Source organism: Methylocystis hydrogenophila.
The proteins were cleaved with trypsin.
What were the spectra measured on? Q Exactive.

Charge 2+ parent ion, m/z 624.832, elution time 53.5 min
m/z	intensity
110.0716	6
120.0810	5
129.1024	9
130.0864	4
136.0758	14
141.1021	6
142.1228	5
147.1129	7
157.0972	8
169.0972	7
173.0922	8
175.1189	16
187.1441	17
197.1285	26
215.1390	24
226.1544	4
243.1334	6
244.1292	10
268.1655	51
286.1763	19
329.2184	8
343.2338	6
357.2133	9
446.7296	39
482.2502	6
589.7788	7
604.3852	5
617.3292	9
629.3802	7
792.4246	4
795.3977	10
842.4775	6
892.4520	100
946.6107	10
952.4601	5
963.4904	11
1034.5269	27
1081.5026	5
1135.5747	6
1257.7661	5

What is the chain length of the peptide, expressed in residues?
12 residues long.

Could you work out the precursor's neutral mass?
With 1.00728 as the proton mass, (m/z − 1.00728) × 2 = 1247.649 Da.

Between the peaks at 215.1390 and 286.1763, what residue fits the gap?
Gap: 71.0373 | Match: alanine (A) | Residue mass: 71.0371

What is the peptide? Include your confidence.
#1 ITAAPGSTFIDR [very high, 99%]

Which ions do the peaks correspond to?
immonium F: 120.08
internal AP-CO: 141.10
internal AP: 169.10
internal TA: 173.09
y1: 175.12
a2: 187.14
b2-H2O: 197.13
b2: 215.14
internal TAA: 244.13
b3-H2O: 268.17
b3: 286.18
a4: 329.22
b4: 357.21
y8++: 446.73
y9++: 482.25
y7: 795.40
y8: 892.45
y9: 963.49
y10: 1034.53
y11: 1135.57

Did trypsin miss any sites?
No, none.

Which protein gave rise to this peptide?
Potassium-transporting ATPase ATP-binding subunit (kdpB, A0A9W6GYG7, Methylocystis echinoides), residues 196 to 207; number of other genes with the same peptide: 1.